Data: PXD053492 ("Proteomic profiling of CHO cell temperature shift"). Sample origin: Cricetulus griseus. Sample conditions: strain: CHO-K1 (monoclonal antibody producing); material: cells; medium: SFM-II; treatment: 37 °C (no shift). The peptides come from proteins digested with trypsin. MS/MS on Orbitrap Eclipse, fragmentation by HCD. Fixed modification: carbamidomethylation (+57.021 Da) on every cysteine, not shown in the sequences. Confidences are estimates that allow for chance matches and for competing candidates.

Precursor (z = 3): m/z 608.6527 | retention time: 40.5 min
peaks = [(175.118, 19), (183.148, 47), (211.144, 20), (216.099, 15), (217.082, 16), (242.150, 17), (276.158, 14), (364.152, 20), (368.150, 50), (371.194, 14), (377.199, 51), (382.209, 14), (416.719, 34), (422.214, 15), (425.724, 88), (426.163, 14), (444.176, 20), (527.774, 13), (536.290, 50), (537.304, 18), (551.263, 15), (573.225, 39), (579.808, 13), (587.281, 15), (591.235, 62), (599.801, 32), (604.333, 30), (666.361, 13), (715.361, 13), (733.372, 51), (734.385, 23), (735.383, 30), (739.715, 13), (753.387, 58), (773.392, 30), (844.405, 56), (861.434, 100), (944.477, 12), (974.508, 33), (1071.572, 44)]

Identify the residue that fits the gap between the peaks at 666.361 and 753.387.
The interval measures 87.026 and matches serine (S), residue mass 87.032.

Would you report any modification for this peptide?
Modifications to report: none.

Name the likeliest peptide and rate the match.
1. HKVTAESPIQENLTEK (confident)

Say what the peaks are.
276.16 (y2) | 377.20 (y3) | 604.33 (y5) | 733.37 (y6) | 861.43 (y7) | 974.51 (y8) | 1071.57 (y9) | 536.29 (y9++) | 579.81 (y10++) | 537.30 (b5) | 666.36 (b6) | 753.39 (b7) | 425.72 (b8++) | 715.36 (y6-H2O) | 844.41 (y7-NH3) | 422.21 (y7-H2O++) | 527.77 (y9-NH3++) | 735.38 (b7-H2O) | 416.72 (b8-H2O++) | 183.15 (PI-CO internal) | 211.14 (PI internal) | 217.08 (ES internal) | 242.15 (IQ internal) | 371.19 (IQE internal)